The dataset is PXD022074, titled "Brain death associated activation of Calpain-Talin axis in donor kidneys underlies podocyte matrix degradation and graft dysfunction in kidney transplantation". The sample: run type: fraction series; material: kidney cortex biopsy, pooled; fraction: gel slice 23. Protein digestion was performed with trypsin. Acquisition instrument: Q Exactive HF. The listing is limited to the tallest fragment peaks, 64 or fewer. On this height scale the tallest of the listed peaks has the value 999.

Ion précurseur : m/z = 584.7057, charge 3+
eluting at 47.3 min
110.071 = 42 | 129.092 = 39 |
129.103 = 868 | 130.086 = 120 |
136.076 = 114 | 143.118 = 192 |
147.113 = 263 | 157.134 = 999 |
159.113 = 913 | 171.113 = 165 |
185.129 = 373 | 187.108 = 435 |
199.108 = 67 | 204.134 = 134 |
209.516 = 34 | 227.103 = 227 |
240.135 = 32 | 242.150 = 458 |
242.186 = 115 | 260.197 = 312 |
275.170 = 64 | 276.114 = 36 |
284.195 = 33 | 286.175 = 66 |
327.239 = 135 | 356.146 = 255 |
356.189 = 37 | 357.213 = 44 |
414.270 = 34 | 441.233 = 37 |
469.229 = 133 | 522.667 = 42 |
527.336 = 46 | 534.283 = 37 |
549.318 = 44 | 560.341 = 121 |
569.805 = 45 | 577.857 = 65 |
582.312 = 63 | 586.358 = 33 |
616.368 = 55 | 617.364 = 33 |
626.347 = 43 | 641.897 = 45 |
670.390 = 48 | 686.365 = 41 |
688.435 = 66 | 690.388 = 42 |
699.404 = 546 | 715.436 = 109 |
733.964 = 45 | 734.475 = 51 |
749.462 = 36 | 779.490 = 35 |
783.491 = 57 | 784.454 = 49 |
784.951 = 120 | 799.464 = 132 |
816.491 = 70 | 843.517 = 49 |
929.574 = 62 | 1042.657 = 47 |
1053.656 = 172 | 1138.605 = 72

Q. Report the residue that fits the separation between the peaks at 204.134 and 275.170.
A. The step is 71.036; alanine (A) has residue mass 71.037 and matches it.

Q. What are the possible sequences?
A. SVVALKTPIKVELVAGK (near certain, 99%)

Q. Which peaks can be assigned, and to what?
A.
a2 159.113
y1-H2O 129.103
b2 187.108
y1 147.113
y10 1053.656
y2 204.134
y1-NH3 130.086
y7 715.436
b3 286.175
y11²⁺ 577.857
y3 275.170
y15²⁺ 783.491
y6 616.368
y8 843.517
y10²⁺ 527.336
y14²⁺ 733.964
y12²⁺ 641.897
b4 357.213
y15³⁺ 522.667
internal ALKT 414.270
internal VAL 284.195